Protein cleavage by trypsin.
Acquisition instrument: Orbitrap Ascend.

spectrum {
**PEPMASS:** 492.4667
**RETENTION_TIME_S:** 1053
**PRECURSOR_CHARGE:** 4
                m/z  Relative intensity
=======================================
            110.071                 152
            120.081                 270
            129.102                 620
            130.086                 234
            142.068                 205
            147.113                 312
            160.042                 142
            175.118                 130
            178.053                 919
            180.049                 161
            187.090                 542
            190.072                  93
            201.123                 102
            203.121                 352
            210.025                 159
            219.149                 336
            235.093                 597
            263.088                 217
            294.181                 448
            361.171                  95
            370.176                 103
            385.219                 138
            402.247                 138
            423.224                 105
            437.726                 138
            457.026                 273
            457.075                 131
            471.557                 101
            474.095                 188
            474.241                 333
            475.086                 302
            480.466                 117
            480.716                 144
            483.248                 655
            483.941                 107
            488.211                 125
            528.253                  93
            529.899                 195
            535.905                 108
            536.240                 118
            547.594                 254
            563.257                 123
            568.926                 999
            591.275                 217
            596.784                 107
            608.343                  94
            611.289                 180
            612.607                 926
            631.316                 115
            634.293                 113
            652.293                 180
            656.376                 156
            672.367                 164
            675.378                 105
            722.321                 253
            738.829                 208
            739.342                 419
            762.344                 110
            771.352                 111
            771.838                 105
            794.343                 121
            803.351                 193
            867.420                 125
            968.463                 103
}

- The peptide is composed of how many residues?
  Its length is 16 residues.

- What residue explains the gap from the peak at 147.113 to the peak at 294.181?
  Gap of 147.068 observed, consistent with residue mass 147.068 for phenylalanine (F).

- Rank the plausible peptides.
  * MMVEHM[Oxidation]HSTSKNDEFK (confident, 99%)

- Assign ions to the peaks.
  110.071 Imm-H
120.081 Imm-F
129.102 y1-H2O
130.086 y1-NH3
147.113 y1
235.093 a2
263.088 b2
294.181 y2
423.224 y3
488.211 parent-NH3(4+)
528.253 y9(2+)
535.905 y13(3+)
536.240 y13(3+)+i
568.926 y14(3+)
596.784 y10(2+)
612.607 y15(3+)
652.293 y5
738.829 y12(2+)
771.352 y13-CH4SO(2+)
794.343 y13-H2O(2+)
803.351 y13(2+)
867.420 y7
968.463 y8